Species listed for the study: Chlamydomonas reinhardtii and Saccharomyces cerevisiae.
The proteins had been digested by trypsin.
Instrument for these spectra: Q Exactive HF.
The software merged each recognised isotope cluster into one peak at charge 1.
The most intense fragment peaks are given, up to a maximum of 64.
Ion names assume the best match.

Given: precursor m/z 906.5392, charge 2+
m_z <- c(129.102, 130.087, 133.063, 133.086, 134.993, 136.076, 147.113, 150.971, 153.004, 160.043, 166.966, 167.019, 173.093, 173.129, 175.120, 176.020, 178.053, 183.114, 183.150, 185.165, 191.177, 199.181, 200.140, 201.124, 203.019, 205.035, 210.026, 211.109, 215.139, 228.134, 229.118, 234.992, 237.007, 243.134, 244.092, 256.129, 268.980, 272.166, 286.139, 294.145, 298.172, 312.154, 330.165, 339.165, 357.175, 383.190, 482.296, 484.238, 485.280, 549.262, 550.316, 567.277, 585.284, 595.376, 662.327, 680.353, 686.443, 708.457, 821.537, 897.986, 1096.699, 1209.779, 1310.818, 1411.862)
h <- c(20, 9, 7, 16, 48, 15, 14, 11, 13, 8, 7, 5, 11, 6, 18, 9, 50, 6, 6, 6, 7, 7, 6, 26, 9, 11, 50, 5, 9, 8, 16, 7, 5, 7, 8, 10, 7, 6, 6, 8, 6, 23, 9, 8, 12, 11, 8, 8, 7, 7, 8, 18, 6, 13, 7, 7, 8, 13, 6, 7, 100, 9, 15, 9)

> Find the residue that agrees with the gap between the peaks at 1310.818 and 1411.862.
Spacing 101.044 -> threonine (T), residue mass 101.048.

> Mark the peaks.
147.113 y1 +K, 686.443 y6, 1096.699 y10, 1209.779 y11 +L, 1310.818 y12 +T, 1411.862 y13 +T, 229.118 b2 +EV, 330.165 b3 +T, 129.102 y1-H2O, 130.087 y1-NH3, 211.109 b2-H2O, 312.154 b3-H2O, 383.190 b4-H2O, 484.238 b5-H2O, 585.284 b6-H2O, 201.124 a2, 482.296 internal PSLLA, 595.376 internal PSLLAL

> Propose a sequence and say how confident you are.
EVTATTLPSLLALLLEK
Certainty: 99%

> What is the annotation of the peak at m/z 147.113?
It is y1 at m/z 147.113: the last residue (K), charge 1+.

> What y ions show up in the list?
y1, y6, y10, y11, y12 and y13.

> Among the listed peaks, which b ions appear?
b2 and b3.

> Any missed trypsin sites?
No.